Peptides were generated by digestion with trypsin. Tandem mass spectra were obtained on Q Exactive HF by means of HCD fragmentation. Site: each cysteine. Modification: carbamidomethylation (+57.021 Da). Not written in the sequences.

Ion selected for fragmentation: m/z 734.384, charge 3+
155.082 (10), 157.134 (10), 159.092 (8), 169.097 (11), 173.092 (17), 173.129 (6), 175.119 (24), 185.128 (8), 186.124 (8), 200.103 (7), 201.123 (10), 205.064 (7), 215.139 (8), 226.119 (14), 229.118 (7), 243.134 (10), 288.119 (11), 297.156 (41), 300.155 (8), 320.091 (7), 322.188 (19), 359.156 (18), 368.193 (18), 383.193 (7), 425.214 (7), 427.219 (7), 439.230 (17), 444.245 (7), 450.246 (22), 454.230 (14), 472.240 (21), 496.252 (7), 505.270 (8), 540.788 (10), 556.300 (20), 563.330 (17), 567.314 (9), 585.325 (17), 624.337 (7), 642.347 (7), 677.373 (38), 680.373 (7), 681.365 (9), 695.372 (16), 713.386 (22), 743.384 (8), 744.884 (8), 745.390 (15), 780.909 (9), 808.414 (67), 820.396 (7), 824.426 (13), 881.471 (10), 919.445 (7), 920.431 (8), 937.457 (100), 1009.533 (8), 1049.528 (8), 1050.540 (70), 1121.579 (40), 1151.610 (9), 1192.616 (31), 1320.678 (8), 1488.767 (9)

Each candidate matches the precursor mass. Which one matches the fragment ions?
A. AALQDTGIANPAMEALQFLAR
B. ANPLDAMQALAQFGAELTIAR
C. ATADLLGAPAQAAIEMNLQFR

C.

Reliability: 99%
What each peak is: 155.082 (b_2-H2O), 157.134 (int AI-CO), 169.097 (int AP), 173.092 (b_2), 175.119 (y_1), 185.128 (int AI), 200.103 (int AQ), 201.123 (int DL-CO), 215.139 (int IE-CO), 226.119 (b_3-H2O), 229.118 (int DL), 243.134 (int IE), 288.119 (int TAD), 297.156 (int PAQ), 300.155 (int ADL), 322.188 (y_2), 359.156 (b_4), 368.193 (int APAQ), 439.230 (int PAQAA), 444.245 (a_5), 450.246 (y_3), 454.230 (b_5-H2O), 472.240 (b_5), 563.330 (y_4), 567.314 (b_6-H2O), 585.325 (b_6), 624.337 (b_7-H2O), 642.347 (b_7), 677.373 (y_5), 695.372 (b_8-H2O), 713.386 (b_8), 744.884 (y_13^2), 808.414 (y_6), 881.471 (b_10), 919.445 (y_7-H2O), 920.431 (y_7-NH3), 937.457 (y_7), 1009.533 (b_11), 1050.540 (y_8), 1121.579 (y_9), 1151.610 (b_13), 1192.616 (y_10), 1320.678 (y_11), 1488.767 (y_13)